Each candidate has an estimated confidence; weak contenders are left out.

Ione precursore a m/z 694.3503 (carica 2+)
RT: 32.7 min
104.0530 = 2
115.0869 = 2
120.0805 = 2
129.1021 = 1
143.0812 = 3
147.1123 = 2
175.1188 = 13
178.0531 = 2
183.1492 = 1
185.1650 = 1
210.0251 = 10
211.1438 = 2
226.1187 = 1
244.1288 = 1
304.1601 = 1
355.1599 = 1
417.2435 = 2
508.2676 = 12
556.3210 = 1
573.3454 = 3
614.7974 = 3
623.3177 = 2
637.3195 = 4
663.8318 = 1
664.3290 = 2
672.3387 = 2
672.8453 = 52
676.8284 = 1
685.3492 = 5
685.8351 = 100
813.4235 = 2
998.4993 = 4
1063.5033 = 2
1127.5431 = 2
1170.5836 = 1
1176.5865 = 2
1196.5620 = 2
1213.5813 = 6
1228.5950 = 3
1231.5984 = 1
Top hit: (+43.01)-VTEGQQERLER 0.90
PTMs: carbamylation on the N-terminus
Precursor mass error: +0.6 ppm
Share of listed intensity explained: 65%
Bonds covered: 7 of 10
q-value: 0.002
From protein: Transcription intermediary factor 1-beta (TRIM28, Q13263)
Protein positions: 320-330
Species: Homo sapiens
Precursor neutral mass: 1386.686 Da
Residues the ladder does not order: G4-E7
Matched peaks:
685.8351: parent-NH3++
175.1188: y(1)
508.2676: y(8)++
1213.5813: b(10)
685.3492: parent-H2O++
998.4993: y(8)-NH3
573.3454: y(4)
143.0812: b(1)
614.7974: y(10)-NH3++
1228.5950: y(10)-NH3
1196.5620: b(10)-NH3
115.0869: a(1)
623.3177: y(10)++
813.4235: y(6)-NH3
1127.5431: y(9)-NH3
417.2435: y(3)
244.1288: b(2)
355.1599: b(3)-H2O
304.1601: y(2)
556.3210: y(4)-NH3
226.1187: b(2)-H2O

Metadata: Organism of origin: Homo sapiens. Digested with trypsin. Instrument: Q Exactive (fragmentation by HCD).